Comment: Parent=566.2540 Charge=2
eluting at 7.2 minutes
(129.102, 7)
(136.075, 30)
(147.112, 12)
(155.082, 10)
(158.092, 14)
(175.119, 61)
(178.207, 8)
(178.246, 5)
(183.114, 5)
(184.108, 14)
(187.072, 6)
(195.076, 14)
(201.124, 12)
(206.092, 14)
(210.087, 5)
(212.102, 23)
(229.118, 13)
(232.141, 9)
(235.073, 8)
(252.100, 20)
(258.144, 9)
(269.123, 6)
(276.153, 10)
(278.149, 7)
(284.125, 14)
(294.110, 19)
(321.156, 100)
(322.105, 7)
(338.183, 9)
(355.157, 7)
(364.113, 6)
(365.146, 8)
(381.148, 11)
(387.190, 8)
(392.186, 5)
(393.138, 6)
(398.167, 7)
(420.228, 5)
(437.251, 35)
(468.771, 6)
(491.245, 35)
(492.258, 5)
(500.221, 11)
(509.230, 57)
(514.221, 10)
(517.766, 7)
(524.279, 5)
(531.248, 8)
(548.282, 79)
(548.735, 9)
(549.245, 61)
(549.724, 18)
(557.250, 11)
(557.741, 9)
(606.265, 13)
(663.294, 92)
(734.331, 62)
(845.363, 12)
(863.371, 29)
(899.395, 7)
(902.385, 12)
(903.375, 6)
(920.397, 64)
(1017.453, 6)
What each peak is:
y1	147.11
y2	276.15
y4	491.25
y5	606.27
y6	663.29
y7	734.33
y8	863.37
y9	920.40
y10	1017.45
y10 2+	509.23
b2	212.10
b3	269.12
b4	398.17
y1-H2O	129.10
y2-H2O	258.14
y3-NH3	387.19
y8-H2O	845.36
y9-H2O	902.39
y9-NH3	903.38
y10-H2O 2+	500.22
b2-NH3	195.08
b3-NH3	252.10
a2	184.11
precursor-H2O 2+	557.25
precursor-NH3 2+	557.74
internal PG	155.08
internal GE	187.07
internal PGE	284.13
Likeliest peptide: NPGEAGDSQEK
ID confidence: strong, 90%
Formula: C44H70N14O21
Monoisotopic mass: 1130.4840 Da
Precursor mass error: +8.3 ppm
Matched intensity: 48%
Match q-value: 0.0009

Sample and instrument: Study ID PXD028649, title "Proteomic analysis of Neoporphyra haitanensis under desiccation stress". Taxonomy: Pyropia haitanensis. The sample: material: thalli; treatment: hydrated (control). Peptides were generated by digestion with trypsin. Fragment spectra were generated by HCD and measured on Orbitrap Fusion Lumos.